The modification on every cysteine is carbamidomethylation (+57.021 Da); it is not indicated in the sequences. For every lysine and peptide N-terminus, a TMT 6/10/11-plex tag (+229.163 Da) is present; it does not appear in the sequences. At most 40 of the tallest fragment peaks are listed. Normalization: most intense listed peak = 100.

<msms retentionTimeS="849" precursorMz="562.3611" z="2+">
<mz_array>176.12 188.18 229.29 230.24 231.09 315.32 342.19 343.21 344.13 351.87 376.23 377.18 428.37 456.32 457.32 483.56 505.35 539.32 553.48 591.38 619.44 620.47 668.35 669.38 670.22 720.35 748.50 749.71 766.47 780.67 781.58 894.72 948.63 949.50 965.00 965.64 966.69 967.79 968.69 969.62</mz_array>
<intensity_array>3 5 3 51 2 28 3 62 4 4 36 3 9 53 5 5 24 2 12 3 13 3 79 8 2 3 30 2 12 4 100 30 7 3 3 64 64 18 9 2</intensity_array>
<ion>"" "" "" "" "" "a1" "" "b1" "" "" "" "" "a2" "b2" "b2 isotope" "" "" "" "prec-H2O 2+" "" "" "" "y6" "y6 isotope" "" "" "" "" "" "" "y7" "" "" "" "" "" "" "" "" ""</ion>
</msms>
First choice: LLGVHSLR - 85%
Modifications: only the fixed ones; Monoisotopic mass: 1122.7076 Da; Precursor mass error: +0.0 ppm; Explained intensity: 46%; Bonds covered: 2 of 7; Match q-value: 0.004; From protein: Phosphatidylinositol 4-phosphate 5-kinase-like protein 1 (PIP5KL1, Q5T9C9); Location: 185-192; Protein's organism: Homo sapiens; Neutral mass: 1122.708 Da

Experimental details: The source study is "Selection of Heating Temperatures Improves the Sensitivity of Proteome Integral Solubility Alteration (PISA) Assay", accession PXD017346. Taxon: Homo sapiens. Digest: trypsin. The mass spectrometer used was Orbitrap Fusion, with CID as the fragmentation method. Low-resolution MS/MS; allow 0.5 m/z on fragment masses.